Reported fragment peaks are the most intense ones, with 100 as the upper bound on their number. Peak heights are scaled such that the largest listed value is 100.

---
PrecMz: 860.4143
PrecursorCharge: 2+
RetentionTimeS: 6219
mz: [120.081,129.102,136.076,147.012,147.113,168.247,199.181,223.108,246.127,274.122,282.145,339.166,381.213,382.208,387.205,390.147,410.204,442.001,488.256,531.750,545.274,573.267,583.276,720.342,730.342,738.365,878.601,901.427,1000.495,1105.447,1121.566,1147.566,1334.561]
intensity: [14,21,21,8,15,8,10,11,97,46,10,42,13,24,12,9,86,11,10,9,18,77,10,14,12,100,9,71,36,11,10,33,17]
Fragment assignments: 120.081 [imm F] | 136.076 [imm Y] | 282.145 [b3] | 339.166 [b4] | 382.208 [a5] | 410.204 [b5] | 545.274 [a6] | 573.267 [b6] | 720.342 [b7] | 738.365 [y7] | 901.427 [y8] | 1000.495 [y9] | 1147.566 [y10]
Possible peptides: {"(pyro)-QLGGAYFVYPGASHNR": "90%"}
Modified residues: cyclisation to pyroglutamate on the N-terminus; Molecular formula: C79H110N22O22; Monoisotopic mass: 1718.8165 Da; Error: -1.4 ppm; Explained intensity: 61%; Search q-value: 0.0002; Precursor neutral mass: 1718.814 Da; Order not fixed by the main ion series: Q1-G3, P10-R16
Apparently also in the isolation window: C(cam)IITQDEMFSDSFK (2+, m/z 860.88): 147.113 [y1] | 274.122 [b2] | 381.213 [y3] | 387.205 [b3] | 488.256 [b4] | 583.276 [y5] | 730.342 [y6] | 1105.447 [y9] | 1334.561 [y11]

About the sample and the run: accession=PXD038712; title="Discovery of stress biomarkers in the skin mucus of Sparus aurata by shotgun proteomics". The sample was prepared from Sparus aurata. Proteolytic enzyme: trypsin. Instrument of acquisition: Q Exactive.